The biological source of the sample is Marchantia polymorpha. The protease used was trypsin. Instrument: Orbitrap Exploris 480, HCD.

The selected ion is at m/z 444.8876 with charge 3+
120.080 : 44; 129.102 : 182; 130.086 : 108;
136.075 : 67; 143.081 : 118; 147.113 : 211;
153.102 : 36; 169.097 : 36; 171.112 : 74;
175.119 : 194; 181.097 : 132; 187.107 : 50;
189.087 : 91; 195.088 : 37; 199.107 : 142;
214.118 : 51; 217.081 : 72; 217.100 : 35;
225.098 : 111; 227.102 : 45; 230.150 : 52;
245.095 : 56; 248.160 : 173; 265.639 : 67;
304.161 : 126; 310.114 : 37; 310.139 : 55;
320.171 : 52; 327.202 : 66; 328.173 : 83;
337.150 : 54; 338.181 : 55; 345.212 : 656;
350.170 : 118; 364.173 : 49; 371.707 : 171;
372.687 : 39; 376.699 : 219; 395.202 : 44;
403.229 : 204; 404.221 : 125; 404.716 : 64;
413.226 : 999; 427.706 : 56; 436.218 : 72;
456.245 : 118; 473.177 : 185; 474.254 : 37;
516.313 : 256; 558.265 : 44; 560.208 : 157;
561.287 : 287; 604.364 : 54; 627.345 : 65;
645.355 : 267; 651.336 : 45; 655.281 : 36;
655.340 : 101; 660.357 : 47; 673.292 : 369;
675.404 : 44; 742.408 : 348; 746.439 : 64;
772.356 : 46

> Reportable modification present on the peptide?
Modifications to report: none.

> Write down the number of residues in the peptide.
Its length is 12 residues.

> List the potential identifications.
LSHGYDVSEPTK, probability 90%

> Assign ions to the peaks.
y1 at 147.113 | y2 at 248.160 | y3 at 345.212 | y4 at 474.254 | y5 at 561.287 | y6 at 660.357 | b3 at 338.181 | b4 at 395.202 | b5 at 558.265 | b6 at 673.292 | b6++ at 337.150 | b7 at 772.356 | y1-H2O at 129.102 | y1-NH3 at 130.086 | y2-H2O at 230.150 | y3-H2O at 327.202 | y4-H2O at 456.245 | b3-H2O at 320.171 | b6-H2O at 655.281 | int HGYD at 473.177 | imm. Y at 136.075

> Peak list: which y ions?
y1, y2, y3, y4, y5 and y6.